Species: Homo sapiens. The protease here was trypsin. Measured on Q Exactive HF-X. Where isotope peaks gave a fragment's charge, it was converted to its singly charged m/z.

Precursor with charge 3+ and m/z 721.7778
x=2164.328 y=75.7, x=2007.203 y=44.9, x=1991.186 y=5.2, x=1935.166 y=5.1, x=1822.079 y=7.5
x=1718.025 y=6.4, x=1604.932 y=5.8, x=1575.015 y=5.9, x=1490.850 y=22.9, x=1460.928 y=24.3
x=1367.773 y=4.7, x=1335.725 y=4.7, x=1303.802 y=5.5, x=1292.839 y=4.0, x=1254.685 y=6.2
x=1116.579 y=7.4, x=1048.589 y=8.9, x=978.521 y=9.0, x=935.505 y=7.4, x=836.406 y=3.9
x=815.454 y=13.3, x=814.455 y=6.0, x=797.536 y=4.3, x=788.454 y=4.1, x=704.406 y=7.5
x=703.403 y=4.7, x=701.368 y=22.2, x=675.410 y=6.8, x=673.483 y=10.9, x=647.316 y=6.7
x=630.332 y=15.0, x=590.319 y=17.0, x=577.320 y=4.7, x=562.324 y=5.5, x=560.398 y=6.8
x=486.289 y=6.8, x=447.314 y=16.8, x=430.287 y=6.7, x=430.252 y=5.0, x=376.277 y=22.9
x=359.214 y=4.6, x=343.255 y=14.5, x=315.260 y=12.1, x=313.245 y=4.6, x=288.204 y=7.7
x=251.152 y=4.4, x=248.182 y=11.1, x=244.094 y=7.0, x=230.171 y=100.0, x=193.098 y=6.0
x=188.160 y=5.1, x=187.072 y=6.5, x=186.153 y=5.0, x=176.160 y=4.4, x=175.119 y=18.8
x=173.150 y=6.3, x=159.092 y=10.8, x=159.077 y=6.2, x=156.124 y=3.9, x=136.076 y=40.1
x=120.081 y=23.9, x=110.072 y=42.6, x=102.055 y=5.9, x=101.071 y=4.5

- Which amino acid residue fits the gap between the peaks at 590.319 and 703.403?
  They sit 113.084 apart, and that matches leucine or isoleucine (L/I) (residue mass 113.084).

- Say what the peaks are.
  y1 376.277
y2 447.314
y3 560.398
y4 673.483
y7 1292.839
y9 1460.928
b1 343.255
b2 430.287
b3 590.319
b4 703.403
b9 1490.850
a1 315.260
a3 562.324
a4 675.410
int(PAFK(tmt)D) 788.454
F immonium 120.081
intact tag 230.171

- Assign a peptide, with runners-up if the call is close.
  (tmt)-LSC(cam)LPAFK(tmt)DLIAK(tmt) (secure, 99%)